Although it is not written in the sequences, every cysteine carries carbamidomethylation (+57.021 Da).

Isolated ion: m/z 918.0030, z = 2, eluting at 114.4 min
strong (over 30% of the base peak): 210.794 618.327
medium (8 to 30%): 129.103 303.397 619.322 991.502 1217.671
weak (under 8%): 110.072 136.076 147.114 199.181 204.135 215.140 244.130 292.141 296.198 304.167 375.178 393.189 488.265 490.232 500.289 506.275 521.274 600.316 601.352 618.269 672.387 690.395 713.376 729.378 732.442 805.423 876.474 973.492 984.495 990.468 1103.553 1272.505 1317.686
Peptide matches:
1. LLPGHTIIAWDPPGYGK | 90%
Modified residues: none
Elemental formula: C88H131N21O22
Bonds covered: 7 of 16
Precursor neutral mass: 1833.991 Da
Stretches of unproven order: L1-H5, T6-I7, A9-D11, P13-Y15
Assignments: {"immonium H": 110.072, "y1-H2O": 129.103, "immonium Y": 136.076, "y1": 147.114, "a2": 199.181, "y2": 204.135, "int(TI)": 215.140, "int(PGH)": 292.141, "int(PGHT)": 393.189, "int(PGHTI)": 506.275, "y5": 521.274, "y11-NH3²⁺": 600.316, "b6-H2O": 601.352, "y6": 618.327, "b7": 732.442, "y9": 990.468, "y10": 1103.553, "b11": 1217.671, "y12": 1317.686}

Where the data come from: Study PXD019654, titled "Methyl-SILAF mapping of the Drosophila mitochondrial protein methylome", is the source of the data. The biological material was derived from Drosophila melanogaster. For digestion, trypsin was used. Fragmentation used: HCD.